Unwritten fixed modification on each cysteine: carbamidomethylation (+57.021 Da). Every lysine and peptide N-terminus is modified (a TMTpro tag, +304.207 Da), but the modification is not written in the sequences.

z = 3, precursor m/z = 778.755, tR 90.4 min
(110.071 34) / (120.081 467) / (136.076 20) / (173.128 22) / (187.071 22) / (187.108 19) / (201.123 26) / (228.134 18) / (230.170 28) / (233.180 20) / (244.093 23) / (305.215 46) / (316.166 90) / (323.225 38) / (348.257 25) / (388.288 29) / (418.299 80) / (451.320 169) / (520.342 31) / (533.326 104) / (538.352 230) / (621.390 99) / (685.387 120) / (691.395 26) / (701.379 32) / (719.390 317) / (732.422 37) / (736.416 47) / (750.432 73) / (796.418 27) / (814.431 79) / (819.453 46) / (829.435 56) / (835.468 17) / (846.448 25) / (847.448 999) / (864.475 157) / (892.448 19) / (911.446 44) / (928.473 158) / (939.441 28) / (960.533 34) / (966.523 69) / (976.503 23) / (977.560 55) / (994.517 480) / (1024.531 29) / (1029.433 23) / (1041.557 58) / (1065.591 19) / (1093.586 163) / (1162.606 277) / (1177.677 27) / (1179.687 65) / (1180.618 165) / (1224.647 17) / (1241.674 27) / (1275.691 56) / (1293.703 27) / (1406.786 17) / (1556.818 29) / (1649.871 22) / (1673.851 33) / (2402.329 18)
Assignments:
  451.320 y1 +K
  538.352 y2 +S
  685.387 y3 +M(+15.99)
  814.431 y4 +E
  928.473 y5 +N
  1041.557 y6 +L
  1241.674 y8 +SL
  418.299 b1 +L
  533.326 b2 +D
  719.390 b4 +GE
  847.448 b5 +Q
  994.517 b6 +F
  1093.586 b7 +V
  1180.618 b8 +S
  1293.703 b9 +L
  1406.786 b10 +L
  1649.871 b12 +NE
  520.342 y2-H2O
  621.390 y3-CH4SO
  750.432 y4-CH4SO
  796.418 y4-H2O
  864.475 y5-CH4SO
  911.446 y5-NH3
  977.560 y6-CH4SO
  1024.531 y6-NH3
  1177.677 y8-CH4SO
  1224.647 y8-NH3
  701.379 b4-H2O
  829.435 b5-H2O
  976.503 b6-H2O
  1162.606 b8-H2O
  1275.691 b9-H2O
  691.395 a4
  819.453 a5
  966.523 a6
  1065.591 a7
  173.128 int. SL-CO
  187.071 int. GE
  187.108 int. VS
  201.123 int. SL
  228.134 int. LN
  244.093 int. NE
  120.081 F immonium
  305.215 whole tag
Suggested sequence: LDGEQFVSLLNEM(+15.99)SK
ID confidence: very high, 99%
Could also be: -
Modifications: oxidation on M13 | Calculated monoisotopic mass: 2333.2434 Da | Taxon: Rattus norvegicus | Precursor neutral mass: 2333.243 Da

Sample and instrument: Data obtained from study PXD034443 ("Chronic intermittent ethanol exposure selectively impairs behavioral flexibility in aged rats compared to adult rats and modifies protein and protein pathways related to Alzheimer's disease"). Species: Rattus norvegicus. Experimental condition: material: hippocampus; time: aged (70 weeks old at start); tmt mix: ethanol gavage and water gavage rats; fraction: 4. The peptides result from digestion with trypsin. For these measurements the instrument was Q Exactive HF.